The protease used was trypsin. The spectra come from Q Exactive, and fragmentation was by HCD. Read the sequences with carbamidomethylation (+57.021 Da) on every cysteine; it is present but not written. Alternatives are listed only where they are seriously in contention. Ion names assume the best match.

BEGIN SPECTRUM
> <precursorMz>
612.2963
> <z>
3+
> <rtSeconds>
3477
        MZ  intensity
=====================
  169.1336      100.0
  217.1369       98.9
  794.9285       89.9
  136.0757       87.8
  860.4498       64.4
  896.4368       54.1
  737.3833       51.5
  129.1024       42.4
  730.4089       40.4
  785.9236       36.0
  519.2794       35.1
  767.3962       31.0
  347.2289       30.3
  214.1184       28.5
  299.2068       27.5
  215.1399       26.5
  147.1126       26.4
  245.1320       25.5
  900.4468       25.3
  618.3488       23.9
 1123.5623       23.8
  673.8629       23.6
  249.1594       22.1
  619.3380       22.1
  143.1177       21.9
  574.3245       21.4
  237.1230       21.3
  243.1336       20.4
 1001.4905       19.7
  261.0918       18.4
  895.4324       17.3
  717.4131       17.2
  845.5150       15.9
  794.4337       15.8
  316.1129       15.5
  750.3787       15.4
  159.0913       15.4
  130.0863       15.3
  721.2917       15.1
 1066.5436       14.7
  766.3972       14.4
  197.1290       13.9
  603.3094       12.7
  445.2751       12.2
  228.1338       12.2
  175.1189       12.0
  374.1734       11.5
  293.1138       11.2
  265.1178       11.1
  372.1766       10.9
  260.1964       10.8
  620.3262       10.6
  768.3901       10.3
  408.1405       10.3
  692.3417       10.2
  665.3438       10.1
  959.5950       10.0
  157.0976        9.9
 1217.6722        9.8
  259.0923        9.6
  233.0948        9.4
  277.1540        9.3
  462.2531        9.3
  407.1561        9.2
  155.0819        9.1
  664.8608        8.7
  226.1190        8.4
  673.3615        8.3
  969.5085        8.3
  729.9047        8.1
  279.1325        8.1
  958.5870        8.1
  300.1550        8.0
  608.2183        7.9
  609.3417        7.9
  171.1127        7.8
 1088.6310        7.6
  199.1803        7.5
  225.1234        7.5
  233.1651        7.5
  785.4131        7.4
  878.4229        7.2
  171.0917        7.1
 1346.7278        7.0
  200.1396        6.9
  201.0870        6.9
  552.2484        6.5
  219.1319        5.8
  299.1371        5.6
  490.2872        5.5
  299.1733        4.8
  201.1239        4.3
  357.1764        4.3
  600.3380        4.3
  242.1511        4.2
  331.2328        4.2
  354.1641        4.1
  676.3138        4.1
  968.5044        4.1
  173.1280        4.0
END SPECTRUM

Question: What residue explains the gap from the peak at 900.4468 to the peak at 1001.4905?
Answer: Gap 101.0437: threonine (T), residue mass 101.0477.

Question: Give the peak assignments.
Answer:
ion	m/z
y(1)	147.1126
y(3)	331.2328
y(4)	445.2751
y(6)	737.3833
y(7)	900.4468
y(8)	1001.4905
b(2)	277.1540
y(1)-H2O	129.1024
y(1)-NH3	130.0863
y(2)-H2O	200.1396
y(2)-NH3	201.1239
a(2)	249.1594
imm(Y)	136.0757

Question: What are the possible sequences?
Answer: IYEDAEITYYENLAK (99%)

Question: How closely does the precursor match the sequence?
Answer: The computed m/z is 612.2964; the error is therefore -0.1 ppm.

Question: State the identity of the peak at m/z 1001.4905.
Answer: Peak m/z 1001.4905 -> y(8): the last 8 residues (TYYENLAK), charge 1+.